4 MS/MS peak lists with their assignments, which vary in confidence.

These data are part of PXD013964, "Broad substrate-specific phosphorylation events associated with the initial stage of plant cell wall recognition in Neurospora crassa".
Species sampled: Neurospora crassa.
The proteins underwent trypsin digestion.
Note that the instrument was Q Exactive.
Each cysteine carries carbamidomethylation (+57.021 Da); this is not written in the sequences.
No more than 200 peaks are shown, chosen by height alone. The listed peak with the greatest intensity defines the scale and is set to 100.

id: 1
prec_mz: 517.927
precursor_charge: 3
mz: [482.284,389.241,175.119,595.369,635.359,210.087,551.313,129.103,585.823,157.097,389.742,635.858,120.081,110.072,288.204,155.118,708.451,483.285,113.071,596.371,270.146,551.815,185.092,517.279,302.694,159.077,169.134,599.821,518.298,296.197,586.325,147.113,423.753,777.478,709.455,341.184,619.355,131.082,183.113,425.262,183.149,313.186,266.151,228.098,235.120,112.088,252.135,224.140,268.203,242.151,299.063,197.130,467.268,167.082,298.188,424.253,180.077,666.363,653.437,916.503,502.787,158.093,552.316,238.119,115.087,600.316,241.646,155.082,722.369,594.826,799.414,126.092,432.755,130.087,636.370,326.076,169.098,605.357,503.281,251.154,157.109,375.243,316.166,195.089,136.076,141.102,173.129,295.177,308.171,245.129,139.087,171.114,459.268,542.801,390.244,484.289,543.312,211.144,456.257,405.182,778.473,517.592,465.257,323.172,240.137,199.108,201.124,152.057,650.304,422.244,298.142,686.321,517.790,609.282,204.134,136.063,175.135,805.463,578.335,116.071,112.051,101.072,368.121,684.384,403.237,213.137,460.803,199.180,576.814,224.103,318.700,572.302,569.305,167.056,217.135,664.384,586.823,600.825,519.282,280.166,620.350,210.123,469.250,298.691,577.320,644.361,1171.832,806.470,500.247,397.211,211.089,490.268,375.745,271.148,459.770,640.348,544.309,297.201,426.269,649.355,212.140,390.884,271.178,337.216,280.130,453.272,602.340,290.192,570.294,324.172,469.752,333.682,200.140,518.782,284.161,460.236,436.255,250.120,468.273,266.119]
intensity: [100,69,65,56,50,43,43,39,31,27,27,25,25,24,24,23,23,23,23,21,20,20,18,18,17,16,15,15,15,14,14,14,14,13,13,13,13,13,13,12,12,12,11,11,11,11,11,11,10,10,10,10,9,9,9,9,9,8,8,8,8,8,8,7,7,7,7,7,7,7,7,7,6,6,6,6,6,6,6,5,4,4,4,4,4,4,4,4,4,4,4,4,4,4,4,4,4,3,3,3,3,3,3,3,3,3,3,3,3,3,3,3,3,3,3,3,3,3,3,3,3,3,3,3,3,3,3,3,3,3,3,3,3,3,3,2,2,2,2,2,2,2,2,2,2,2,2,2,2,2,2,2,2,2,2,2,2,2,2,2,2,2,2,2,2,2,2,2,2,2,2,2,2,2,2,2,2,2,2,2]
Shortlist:
- SPVS(ph)PASARPLSFR, high, 99%
Calculated monoisotopic mass: 1550.7606 Da; Protein: LIM domain-containing protein (NCU09812, Q7SDI9); Location: 293-306; Organism: Neurospora crassa
Annotation: 112.088 -> Imm-R-NH3, 120.081 -> Imm-F, 157.097 -> a(2), 157.109 -> y(1)-H2O, 158.093 -> y(1)-NH3, 167.082 -> b(2)-H2O, 175.119 -> y(1), 185.092 -> b(2), 266.151 -> b(3)-H2O, 284.161 -> b(3), 423.753 -> y(7)²⁺, 424.253 -> y(7)²⁺+i, 467.268 -> y(8)²⁺, 502.787 -> y(9)²⁺, 542.801 -> y(10)-NH3²⁺, 551.313 -> y(10)²⁺, 551.815 -> y(10)²⁺+i, 552.316 -> y(10)²⁺+2i, 585.823 -> y(11)-H3PO4²⁺, 586.325 -> y(11)-H3PO4²⁺+i, 586.823 -> y(11)-H3PO4²⁺+2i, 619.355 -> y(5), 635.359 -> y(12)-H3PO4²⁺, 635.858 -> y(12)-H3PO4²⁺+i, 640.348 -> b(13)-H3PO4²⁺, 916.503 -> y(8)-NH3

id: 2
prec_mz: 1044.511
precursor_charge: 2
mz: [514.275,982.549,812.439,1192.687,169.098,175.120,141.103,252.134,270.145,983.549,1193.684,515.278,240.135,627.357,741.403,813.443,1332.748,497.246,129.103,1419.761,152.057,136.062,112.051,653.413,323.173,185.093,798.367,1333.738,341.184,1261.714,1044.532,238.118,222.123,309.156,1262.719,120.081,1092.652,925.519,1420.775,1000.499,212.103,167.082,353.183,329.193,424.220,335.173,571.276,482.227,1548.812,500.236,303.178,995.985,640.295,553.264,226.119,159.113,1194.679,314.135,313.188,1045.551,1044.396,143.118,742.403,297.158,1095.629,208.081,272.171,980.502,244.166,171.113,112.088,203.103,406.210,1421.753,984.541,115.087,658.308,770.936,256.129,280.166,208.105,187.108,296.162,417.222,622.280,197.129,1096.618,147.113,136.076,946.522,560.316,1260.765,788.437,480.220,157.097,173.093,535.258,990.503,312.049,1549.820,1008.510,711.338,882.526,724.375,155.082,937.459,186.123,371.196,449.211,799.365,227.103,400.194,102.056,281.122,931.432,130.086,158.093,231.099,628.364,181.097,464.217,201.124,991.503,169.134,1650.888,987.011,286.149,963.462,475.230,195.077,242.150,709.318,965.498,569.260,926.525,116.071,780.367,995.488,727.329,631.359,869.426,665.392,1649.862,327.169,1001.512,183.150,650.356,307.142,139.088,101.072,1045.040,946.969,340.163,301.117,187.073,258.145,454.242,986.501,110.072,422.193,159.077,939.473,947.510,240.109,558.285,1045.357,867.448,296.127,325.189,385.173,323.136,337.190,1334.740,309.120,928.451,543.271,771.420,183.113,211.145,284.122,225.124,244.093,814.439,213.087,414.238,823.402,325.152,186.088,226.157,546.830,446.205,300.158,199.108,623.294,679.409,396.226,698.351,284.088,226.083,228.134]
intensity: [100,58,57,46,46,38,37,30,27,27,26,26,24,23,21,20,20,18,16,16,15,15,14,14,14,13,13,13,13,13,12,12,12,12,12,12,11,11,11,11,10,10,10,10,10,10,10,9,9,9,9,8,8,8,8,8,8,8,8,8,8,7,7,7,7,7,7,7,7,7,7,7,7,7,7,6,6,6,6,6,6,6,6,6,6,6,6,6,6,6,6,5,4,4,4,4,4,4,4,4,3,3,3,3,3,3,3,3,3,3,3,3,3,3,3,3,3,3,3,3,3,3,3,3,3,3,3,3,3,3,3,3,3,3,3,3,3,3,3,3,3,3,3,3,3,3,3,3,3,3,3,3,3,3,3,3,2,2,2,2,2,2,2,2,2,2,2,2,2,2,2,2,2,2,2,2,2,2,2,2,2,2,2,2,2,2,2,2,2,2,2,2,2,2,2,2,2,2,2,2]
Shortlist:
- APATTESAS(ph)PIGIANLPNQR, high, 99%
Calculated monoisotopic mass: 2087.0048 Da; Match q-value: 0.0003; Protein: Cell division control protein 12 (NCU03795, Q1K7H5); Location: 2-21; Organism: Neurospora crassa
Annotation: 101.072 -> Imm-Q, 102.056 -> Imm-E, 112.088 -> Imm-R-NH3, 141.103 -> a(2), 143.118 -> int(IG-CO), 155.082 -> int(AT-H2O), 158.093 -> y(1)-NH3, 159.077 -> int(SA), 169.098 -> b(2), 171.113 -> int(IG), 173.093 -> int(AT), 175.120 -> y(1), 183.150 -> int(PI-CO), 185.093 -> int(TT-H2O), 186.088 -> int(AN), 203.103 -> int(TT), 211.145 -> int(PI), 212.103 -> int(PN), 213.087 -> int(TE-H2O), 222.123 -> b(3)-H2O, 228.134 -> int(NL), 231.099 -> int(TE), 240.135 -> b(3), 242.150 -> int(GIA), 252.134 -> int(PAT-H2O), 270.145 -> int(PAT), 286.149 -> y(2)-NH3, 303.178 -> y(2), 313.188 -> a(4), 323.173 -> b(4)-H2O, 325.189 -> int(NLP), 340.163 -> int(PNQ), 341.184 -> b(4), 371.196 -> int(PATT), 396.226 -> int(ANLP), 400.194 -> y(3)-NH3, 417.222 -> y(3), 424.220 -> b(5)-H2O, 497.246 -> y(4)-NH3, 500.236 -> int(PATTE), 514.275 -> y(4), 515.278 -> y(4)+i, 553.264 -> b(6)-H2O, 571.276 -> b(6), 627.357 -> y(5), 628.364 -> y(5)+i, 631.359 -> y(12)-H3PO4²⁺, 640.295 -> b(7)-H2O, 658.308 -> b(7), 711.338 -> b(8)-H2O, 724.375 -> y(6)-NH3, 741.403 -> y(6), 742.403 -> y(6)+i, 798.367 -> b(9)-H3PO4, 799.365 -> b(9)-H3PO4+i, 812.439 -> y(7), 813.443 -> y(7)+i, 814.439 -> y(7)+2i, 925.519 -> y(8), 926.525 -> y(8)+i, 982.549 -> y(9), 983.549 -> y(9)+i, 1008.510 -> b(11)-H3PO4, 1095.629 -> y(10), 1192.687 -> y(11), 1193.684 -> y(11)+i, 1194.679 -> y(11)+2i, 1261.714 -> y(12)-H3PO4, 1262.719 -> y(12)-H3PO4+i, 1332.748 -> y(13)-H3PO4, 1419.761 -> y(14)-H3PO4, 1420.775 -> y(14)-H3PO4+i, 1548.812 -> y(15)-H3PO4, 1549.820 -> y(15)-H3PO4+i, 1649.862 -> y(16)-H3PO4

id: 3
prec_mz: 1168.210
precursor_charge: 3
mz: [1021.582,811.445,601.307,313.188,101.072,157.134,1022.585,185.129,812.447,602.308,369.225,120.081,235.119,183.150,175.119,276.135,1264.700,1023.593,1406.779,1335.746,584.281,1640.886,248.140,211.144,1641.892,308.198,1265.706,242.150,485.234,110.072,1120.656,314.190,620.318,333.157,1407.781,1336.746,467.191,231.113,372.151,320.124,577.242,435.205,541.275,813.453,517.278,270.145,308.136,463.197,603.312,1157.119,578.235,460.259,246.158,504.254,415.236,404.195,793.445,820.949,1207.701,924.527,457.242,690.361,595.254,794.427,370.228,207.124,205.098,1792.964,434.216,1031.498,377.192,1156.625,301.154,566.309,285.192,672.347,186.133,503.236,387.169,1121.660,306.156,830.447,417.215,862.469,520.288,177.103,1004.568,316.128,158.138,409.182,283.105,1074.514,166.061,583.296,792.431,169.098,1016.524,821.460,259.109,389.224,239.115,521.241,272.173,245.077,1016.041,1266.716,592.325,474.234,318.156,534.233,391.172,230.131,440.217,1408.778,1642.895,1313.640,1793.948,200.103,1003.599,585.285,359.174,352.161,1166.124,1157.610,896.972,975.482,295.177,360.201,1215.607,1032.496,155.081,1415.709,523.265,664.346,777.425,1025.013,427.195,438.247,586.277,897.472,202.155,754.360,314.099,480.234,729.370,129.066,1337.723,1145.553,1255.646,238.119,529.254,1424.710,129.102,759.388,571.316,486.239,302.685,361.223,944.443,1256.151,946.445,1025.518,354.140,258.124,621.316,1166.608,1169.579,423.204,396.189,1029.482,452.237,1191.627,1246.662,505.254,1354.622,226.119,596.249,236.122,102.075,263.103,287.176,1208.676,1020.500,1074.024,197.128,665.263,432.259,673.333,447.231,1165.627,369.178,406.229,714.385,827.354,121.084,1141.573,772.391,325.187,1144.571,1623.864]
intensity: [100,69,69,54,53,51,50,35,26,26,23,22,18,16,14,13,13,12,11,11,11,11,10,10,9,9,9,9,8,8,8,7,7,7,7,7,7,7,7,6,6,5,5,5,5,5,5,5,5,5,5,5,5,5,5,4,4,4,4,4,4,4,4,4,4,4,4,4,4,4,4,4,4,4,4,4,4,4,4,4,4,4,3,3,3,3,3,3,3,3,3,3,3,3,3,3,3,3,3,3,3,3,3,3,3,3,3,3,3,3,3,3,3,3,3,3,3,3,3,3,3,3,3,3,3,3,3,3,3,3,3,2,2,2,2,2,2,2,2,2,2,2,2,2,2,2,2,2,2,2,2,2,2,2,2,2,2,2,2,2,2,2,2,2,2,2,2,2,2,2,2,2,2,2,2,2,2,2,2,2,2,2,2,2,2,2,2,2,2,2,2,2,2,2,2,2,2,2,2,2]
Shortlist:
- AIQFGFDES(ph)PAITHST(ph)PHAAGSVPIPIPGSNAR, low, 60%
- AIQFGFDESPAIT(ph)HST(ph)PHAAGSVPIPIPGSNAR, very low, 15%
- AIQFGFDESPAITHS(ph)T(ph)PHAAGSVPIPIPGSNAR, very low, 10%
- AIQFGFDES(ph)PAITHS(ph)TPHAAGSVPIPIPGSNAR, very low, 5%
The doubt is over which residue is modified.
Protein: MIF4G domain-containing protein (NCU07868, U9WGE0); Location: 116-148; Organism: Neurospora crassa
Annotation, taking the likeliest candidate: 101.072 -> Imm-Q, 102.075 -> Imm-Q+i, 110.072 -> Imm-H, 120.081 -> Imm-F, 121.084 -> Imm-F+i, 129.066 -> int(AG), 155.081 -> int(PG), 157.134 -> a(2), 158.138 -> a(2)+i, 169.098 -> int(PA), 175.119 -> y(1), 177.103 -> int(FG-CO), 183.150 -> int(PI-CO), 185.129 -> b(2), 186.133 -> b(2)+i, 197.128 -> int(VP), 200.103 -> int(AAG), 205.098 -> int(FG), 207.124 -> int(PH-CO), 211.144 -> int(PI), 235.119 -> int(PH), 236.122 -> int(PH)+i, 239.115 -> int(TH), 242.150 -> int(IQ), 245.077 -> int(DE), 246.158 -> y(2), 248.140 -> int(QF-CO), 263.103 -> int(FD), 276.135 -> int(QF), 285.192 -> a(3), 295.177 -> b(3)-H2O, 301.154 -> y(6)²⁺, 306.156 -> int(PHA), 308.198 -> int(PIP), 313.188 -> b(3), 314.190 -> b(3)+i, 320.124 -> int(GFD), 333.157 -> int(QFG), 360.201 -> y(3), 377.192 -> int(PHAA), 406.229 -> y(8)²⁺, 427.195 -> int(PGSNA), 432.259 -> a(4), 434.216 -> int(PHAAG), 447.231 -> y(4), 460.259 -> b(4), 467.191 -> int(FGFD), 504.254 -> y(5), 505.254 -> y(5)+i, 517.278 -> b(5), 520.288 -> int(PAITH), 583.296 -> y(6)-H2O, 584.281 -> y(6)-NH3, 585.285 -> y(6)-NH3+i, 601.307 -> y(6), 602.308 -> y(6)+i, 603.312 -> y(6)+2i, 664.346 -> b(6), 714.385 -> y(7), 793.445 -> y(8)-H2O, 794.427 -> y(8)-NH3, 811.445 -> y(8), 812.447 -> y(8)+i, 813.453 -> y(8)+2i, 820.949 -> y(17)²⁺, 862.469 -> y(18)-H3PO4²⁺, 924.527 -> y(9), 1004.568 -> y(10)-NH3, 1021.582 -> y(10), 1022.585 -> y(10)+i, 1023.593 -> y(10)+2i, 1074.024 -> y(21)²⁺, 1120.656 -> y(11), 1121.660 -> y(11)+i, 1165.627 -> y(24)-H3PO4²⁺, 1166.124 -> y(24)-H3PO4²⁺+i, 1264.700 -> y(13), 1265.706 -> y(13)+i, 1266.716 -> y(13)+2i, 1313.640 -> y(26)-H3PO4²⁺, 1335.746 -> y(14), 1336.746 -> y(14)+i, 1406.779 -> y(15), 1407.781 -> y(15)+i, 1408.778 -> y(15)+2i, 1623.864 -> y(17)-NH3, 1640.886 -> y(17), 1641.892 -> y(17)+i, 1642.895 -> y(17)+2i

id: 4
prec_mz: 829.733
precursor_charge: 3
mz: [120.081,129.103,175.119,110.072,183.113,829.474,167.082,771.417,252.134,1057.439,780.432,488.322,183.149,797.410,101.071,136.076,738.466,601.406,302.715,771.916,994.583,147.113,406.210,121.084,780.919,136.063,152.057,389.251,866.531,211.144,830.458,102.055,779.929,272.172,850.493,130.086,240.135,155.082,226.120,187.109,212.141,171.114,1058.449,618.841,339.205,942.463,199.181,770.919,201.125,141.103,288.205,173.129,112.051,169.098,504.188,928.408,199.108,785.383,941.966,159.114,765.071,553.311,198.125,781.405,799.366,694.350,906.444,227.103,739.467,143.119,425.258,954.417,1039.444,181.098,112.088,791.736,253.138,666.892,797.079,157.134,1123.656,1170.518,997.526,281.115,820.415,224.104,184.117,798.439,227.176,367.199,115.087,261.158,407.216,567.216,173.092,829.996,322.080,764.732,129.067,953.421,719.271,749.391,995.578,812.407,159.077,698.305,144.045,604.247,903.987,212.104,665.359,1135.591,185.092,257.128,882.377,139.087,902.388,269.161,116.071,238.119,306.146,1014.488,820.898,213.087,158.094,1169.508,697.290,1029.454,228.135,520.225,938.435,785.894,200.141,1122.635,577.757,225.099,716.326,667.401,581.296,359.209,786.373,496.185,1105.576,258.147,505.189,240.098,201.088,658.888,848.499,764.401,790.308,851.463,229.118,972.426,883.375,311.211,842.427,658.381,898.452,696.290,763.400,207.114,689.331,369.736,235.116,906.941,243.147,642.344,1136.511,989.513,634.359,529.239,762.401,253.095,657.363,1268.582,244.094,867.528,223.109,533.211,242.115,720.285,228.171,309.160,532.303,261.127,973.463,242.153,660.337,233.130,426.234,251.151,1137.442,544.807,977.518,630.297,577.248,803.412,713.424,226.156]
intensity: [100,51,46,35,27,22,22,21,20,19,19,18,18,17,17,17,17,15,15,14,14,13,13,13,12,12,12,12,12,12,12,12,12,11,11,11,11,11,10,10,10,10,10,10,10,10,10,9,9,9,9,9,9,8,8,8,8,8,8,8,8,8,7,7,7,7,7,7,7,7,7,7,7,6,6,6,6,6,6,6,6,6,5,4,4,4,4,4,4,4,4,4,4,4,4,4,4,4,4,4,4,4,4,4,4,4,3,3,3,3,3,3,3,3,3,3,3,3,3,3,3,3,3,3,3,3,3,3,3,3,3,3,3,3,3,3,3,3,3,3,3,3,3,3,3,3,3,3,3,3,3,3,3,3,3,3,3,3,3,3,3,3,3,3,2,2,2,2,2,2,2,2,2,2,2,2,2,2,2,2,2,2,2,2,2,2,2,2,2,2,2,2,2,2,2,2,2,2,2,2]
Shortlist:
- EATREET(ph)EEPLQQQHIVTLR, low, 55%
- EAT(ph)REETEEPLQQQHIVTLR, low, 40%
The doubt is over which residue is modified.
Protein: SWI-SNF complex subunit (snf5, Q7RXT7); Location: 539-558; Organism: Neurospora crassa
Annotation, taking the likeliest candidate: 101.071 -> Imm-Q, 102.055 -> a(1), 110.072 -> Imm-H, 112.088 -> Imm-R-NH3, 158.094 -> y(1)-NH3, 173.092 -> a(2), 175.119 -> y(1), 201.088 -> b(2), 288.205 -> y(2), 339.205 -> int(PLQ), 369.736 -> y(6)²⁺, 389.251 -> y(3), 425.258 -> y(7)-NH3²⁺, 488.322 -> y(4), 553.311 -> y(9)-NH3²⁺, 577.757 -> b(10)-H3PO4²⁺, 601.406 -> y(5), 658.381 -> y(11)-NH3²⁺, 658.888 -> y(11)-NH3²⁺+i, 666.892 -> y(11)²⁺, 698.305 -> b(6)-H2O, 716.326 -> b(6), 738.466 -> y(6), 739.467 -> y(6)+i, 797.079 -> precursor-H3PO4³⁺, 797.410 -> precursor-H3PO4³⁺+i, 799.366 -> b(7)-H3PO4, 866.531 -> y(7), 867.528 -> y(7)+i, 928.408 -> b(8)-H3PO4, 941.966 -> y(15)-H2O²⁺, 942.463 -> y(15)-H2O²⁺+i, 994.583 -> y(8), 995.578 -> y(8)+i, 1057.439 -> b(9)-H3PO4, 1058.449 -> b(9)-H3PO4+i, 1122.635 -> y(9)